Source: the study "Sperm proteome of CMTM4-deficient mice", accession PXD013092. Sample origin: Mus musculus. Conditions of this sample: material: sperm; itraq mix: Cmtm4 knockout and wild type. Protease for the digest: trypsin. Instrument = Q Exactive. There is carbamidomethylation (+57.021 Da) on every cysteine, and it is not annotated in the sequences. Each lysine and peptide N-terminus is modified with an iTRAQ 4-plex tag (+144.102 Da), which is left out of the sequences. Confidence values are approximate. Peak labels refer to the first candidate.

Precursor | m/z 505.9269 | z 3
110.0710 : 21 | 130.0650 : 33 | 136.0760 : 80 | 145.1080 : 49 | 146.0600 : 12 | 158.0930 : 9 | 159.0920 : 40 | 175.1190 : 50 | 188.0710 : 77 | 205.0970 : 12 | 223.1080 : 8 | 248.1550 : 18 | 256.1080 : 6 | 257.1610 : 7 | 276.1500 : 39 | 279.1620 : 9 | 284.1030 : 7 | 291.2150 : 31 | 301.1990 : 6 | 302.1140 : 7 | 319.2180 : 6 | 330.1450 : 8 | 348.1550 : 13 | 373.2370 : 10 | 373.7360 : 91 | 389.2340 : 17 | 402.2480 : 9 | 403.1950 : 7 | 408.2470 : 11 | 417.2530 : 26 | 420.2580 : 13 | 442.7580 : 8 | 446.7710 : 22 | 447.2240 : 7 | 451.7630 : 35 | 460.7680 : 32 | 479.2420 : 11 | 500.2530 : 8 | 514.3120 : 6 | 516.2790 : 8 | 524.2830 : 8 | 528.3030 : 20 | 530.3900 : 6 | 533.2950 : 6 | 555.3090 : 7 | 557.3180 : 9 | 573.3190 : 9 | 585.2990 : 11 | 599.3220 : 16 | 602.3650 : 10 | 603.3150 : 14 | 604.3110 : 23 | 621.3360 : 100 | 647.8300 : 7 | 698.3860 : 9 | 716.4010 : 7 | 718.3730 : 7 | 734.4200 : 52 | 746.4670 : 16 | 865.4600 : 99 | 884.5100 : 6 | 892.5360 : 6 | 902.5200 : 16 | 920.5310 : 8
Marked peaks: y1 +W (205.10) | b2 +LK (530.39) | b4 +TD (746.47) | b4(2+) (373.74) | b5(2+) +S (417.25) | b6 +S (920.53) | b6(2+) (460.77) | b8(2+) +YN (599.32) | y2-NH3 (302.11) | b5-H2O(2+) (408.25) | b6-H2O (902.52) | b6-H2O(2+) (451.76) | b7-H2O(2+) (533.30) | b9-NH3(2+) (647.83) | a6 (892.54) | prec-NH3(3+) (500.25) | Imm-Y (136.08) | Imm-W (159.09) | whole tag (145.11)
Candidate sequences:
1. LKTDSSYNNW | near certain
Mods: only the fixed ones
Elemental formula: C62[13C]6H102N16[15N]2O21
Theoretical neutral mass: 1514.7609 Da
Precursor error: -1.3 ppm
Matched intensity: 35%
Bonds covered: 6 of 9
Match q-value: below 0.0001
Order not shown by the fragments: L1-K2, T3-D4, Y7-N8